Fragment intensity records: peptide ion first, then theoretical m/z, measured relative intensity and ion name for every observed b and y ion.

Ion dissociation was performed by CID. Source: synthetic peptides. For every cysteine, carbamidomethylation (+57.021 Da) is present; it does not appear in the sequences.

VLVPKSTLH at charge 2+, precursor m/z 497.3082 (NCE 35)
682.388 ... 999 y6
391.232 ... 460 y7++
213.160 ... 410 b2
781.457 ... 170 y7
341.698 ... 120 y6++
312.228 ... 110 b3
838.540 ... 100 b8
447.774 ... 70 y8++
156.077 ... 60 y1
457.241 ... 40 y4
624.408 ... 30 b6
293.171 ... 20 y5++
312.708 ... 20 b6++
370.208 ... 20 y3
585.336 ... 20 y5
409.281 ... 10 b4

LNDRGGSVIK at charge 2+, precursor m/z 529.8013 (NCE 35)
912.490 ... 999 b9
799.406 ... 879 b8
359.265 ... 360 y3
260.197 ... 170 y2
473.259 ... 170 y9++
499.262 ... 110 b4
716.441 ... 90 y7
416.238 ... 70 y8++
456.749 ... 70 b9++
503.319 ... 70 y5
343.161 ... 60 b3
400.206 ... 60 b8++
560.340 ... 60 y6
831.468 ... 60 y8
700.337 ... 50 b7
446.297 ... 30 y4
613.305 ... 30 b6
228.134 ... 20 b2
350.672 ... 20 b7++
556.284 ... 20 b5
945.511 ... 20 y9

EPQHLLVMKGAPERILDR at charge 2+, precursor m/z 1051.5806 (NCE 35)
987.059 ... 999 y17++
1928.042 ... 210 b17
874.504 ... 90 y15++
964.525 ... 70 b17++
938.533 ... 50 y16++
817.457 ... 30 b7
948.497 ... 30 b8
1026.569 ... 30 y9
672.415 ... 20 y5
898.510 ... 20 y7
969.548 ... 20 y8
1076.592 ... 20 b9
1430.746 ... 20 b13
805.974 ... 10 y14++
1204.651 ... 10 b11

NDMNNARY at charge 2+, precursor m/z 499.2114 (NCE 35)
637.305 ... 999 y5
768.346 ... 849 y6
230.077 ... 430 b2
361.118 ... 430 b3
409.219 ... 400 y3
523.262 ... 380 y4
408.674 ... 360 b7++
338.182 ... 340 y2
816.342 ... 270 b7
182.081 ... 220 y1
475.161 ... 160 b4
384.677 ... 140 y6++
442.190 ... 130 y7++
589.203 ... 90 b5
660.241 ... 80 b6
883.373 ... 40 y7

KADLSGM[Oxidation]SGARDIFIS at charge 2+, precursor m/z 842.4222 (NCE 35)
789.901 ... 999 b15++
733.359 ... 459 b14++
659.825 ... 103 b13++
603.283 ... 80 b12++
719.339 ... 80 b7
1256.594 ... 57 y12
1369.678 ... 57 y13
1169.562 ... 46 y11
1205.558 ... 46 b12
315.166 ... 34 b3
594.313 ... 34 y5
821.452 ... 34 y7
878.473 ... 34 y8
965.505 ... 34 y9
428.250 ... 23 b4
515.282 ... 23 b5
572.304 ... 23 b6
750.414 ... 23 y6
806.371 ... 23 b8
1318.642 ... 23 b13
1484.705 ... 23 y14
1555.742 ... 23 y15
479.286 ... 11 y4
628.801 ... 11 y12++
742.856 ... 11 y14++
778.375 ... 11 y15++
934.430 ... 11 b10
1090.531 ... 11 b11
1112.541 ... 11 y10

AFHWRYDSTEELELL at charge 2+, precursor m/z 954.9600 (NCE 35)
832.871 ... 999 b13++
889.413 ... 659 b14++
768.349 ... 200 b12++
711.807 ... 100 b11++
976.442 ... 70 b7
846.445 ... 60 y7
919.441 ... 50 y14++
1422.607 ... 50 b11
1293.565 ... 40 b10
356.172 ... 30 b3
698.352 ... 30 b5
1535.691 ... 30 b12
647.286 ... 20 b10++
861.415 ... 20 b6
933.478 ... 20 y8
1063.474 ... 20 b8
1164.522 ... 20 b9
1553.748 ... 20 y12
1664.734 ... 20 b13
542.251 ... 10 b4
582.765 ... 10 b9++
684.338 ... 10 y11++
745.398 ... 10 y6

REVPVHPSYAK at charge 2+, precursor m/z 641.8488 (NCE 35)
718.399 ... 999 b6
565.298 ... 659 y5
568.796 ... 539 b10++
581.341 ... 170 b5
359.703 ... 90 b6++
451.746 ... 90 b8++
533.277 ... 90 b9++
702.357 ... 80 y6
898.478 ... 80 y8
1136.585 ... 60 b10
381.213 ... 50 y3
385.219 ... 50 b3
468.245 ... 40 y4
1065.548 ... 40 b9
286.151 ... 30 b2
902.484 ... 30 b8
997.547 ... 30 y9
218.150 ... 20 y2
401.216 ... 20 y7++
408.230 ... 20 b7++
815.452 ... 20 b7
1126.589 ... 20 y10

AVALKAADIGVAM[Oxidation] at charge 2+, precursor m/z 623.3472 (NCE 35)
853.514 ... 999 b9
393.180 ... 619 y4
1009.604 ... 529 b11
237.090 ... 350 y2
740.430 ... 310 b8
1080.641 ... 310 b12
506.264 ... 280 y5
763.365 ... 130 y8
910.536 ... 90 b10
455.771 ... 80 b10++
891.460 ... 80 y9
483.329 ... 70 b5
538.294 ... 70 y11++
355.234 ... 60 b4
505.306 ... 60 b11++
540.824 ... 60 b12++
554.366 ... 60 b6
336.159 ... 50 y3
242.150 ... 40 b3
502.776 ... 40 y10++
692.328 ... 40 y7
1075.582 ... 40 y11
587.829 ... 30 y12++
1004.544 ... 30 y10
313.205 ... 20 b7++
370.719 ... 10 b8++

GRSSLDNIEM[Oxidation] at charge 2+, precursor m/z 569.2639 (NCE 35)
972.474 ... 999 b9
843.432 ... 949 b8
295.096 ... 250 y2
730.348 ... 180 b7
501.278 ... 150 b5
616.305 ... 140 b6
166.053 ... 130 y1
408.180 ... 110 y3
486.741 ... 100 b9++
522.223 ... 80 y4
637.250 ... 80 y5
214.130 ... 30 b2
924.398 ... 30 y8
388.194 ... 20 b4
422.220 ... 20 b8++
750.334 ... 20 y6

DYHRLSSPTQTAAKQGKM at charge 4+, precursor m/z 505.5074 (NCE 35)
476.900 ... 999 b13+++
581.292 ... 849 b16+++
624.324 ... 749 y12++
580.808 ... 500 y11++
593.286 ... 250 b10++
463.233 ... 200 y4
635.332 ... 200 y17+++
662.365 ... 200 y6
387.541 ... 150 y11+++
430.206 ... 150 b7++
481.758 ... 150 y9++
483.257 ... 150 y14+++
529.257 ... 150 b9++
643.810 ... 150 b11++
386.690 ... 100 b6++
478.733 ... 100 b8++
535.291 ... 100 y15+++
562.285 ... 100 b15+++
572.258 ... 100 b4
591.328 ... 100 y5
667.840 ... 100 y13++
685.342 ... 100 b5
343.174 ... 50 b5++
416.156 ... 50 b3
417.729 ... 50 y8++
445.563 ... 50 y13+++
679.328 ... 50 b12++
714.847 ... 50 b13++
733.403 ... 50 y7
834.450 ... 50 y8

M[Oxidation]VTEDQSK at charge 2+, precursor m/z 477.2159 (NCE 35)
707.321 ... 999 y6
247.111 ... 300 b2
606.273 ... 150 y5
234.145 ... 80 y2
362.203 ... 70 y3
348.159 ... 60 b3
592.228 ... 50 b5
807.319 ... 40 b7
147.113 ... 20 y1
354.164 ... 20 y6++
720.287 ... 20 b6
806.389 ... 20 y7
403.698 ... 10 y7++

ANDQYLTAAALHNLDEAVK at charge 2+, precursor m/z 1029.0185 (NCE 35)
925.474 ... 999 y8
1180.632 ... 959 y11
1109.595 ... 919 y10
1352.717 ... 849 y13
1251.669 ... 679 y12
788.415 ... 559 y7
1038.558 ... 490 y9
1465.801 ... 410 y14
1611.776 ... 340 b15
878.965 ... 270 y16++
936.479 ... 270 y17++
1269.622 ... 270 b12
870.913 ... 250 b16++
814.936 ... 240 y15++
446.261 ... 230 y4
906.432 ... 200 b17++
948.442 ... 200 b9
1019.479 ... 160 b10
806.368 ... 150 b7
674.372 ... 130 y6
561.288 ... 120 y5
1132.563 ... 120 b11
1496.749 ... 120 b14
877.405 ... 110 b8
1740.819 ... 110 b16
592.236 ... 100 b5
1383.665 ... 100 b13
1628.864 ... 90 y15
705.320 ... 80 b6
993.500 ... 80 y18++
1811.856 ... 80 b17
1910.924 ... 80 b18
733.404 ... 70 y14++
955.966 ... 70 b18++
317.218 ... 60 y3
429.173 ... 60 b4
676.862 ... 40 y13++
626.338 ... 30 y12++
748.878 ... 30 b14++
519.783 ... 20 y9++
590.820 ... 20 y11++
692.336 ... 20 b13++
301.114 ... 10 b3
635.315 ... 10 b12++

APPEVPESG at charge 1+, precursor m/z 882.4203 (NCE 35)
494.261 ... 999 b5
807.388 ... 170 b8
714.330 ... 160 y7
389.167 ... 130 y4
720.356 ... 90 b7
395.193 ... 80 b4
811.383 ... 70 y8
488.235 ... 40 y5
591.314 ... 10 b6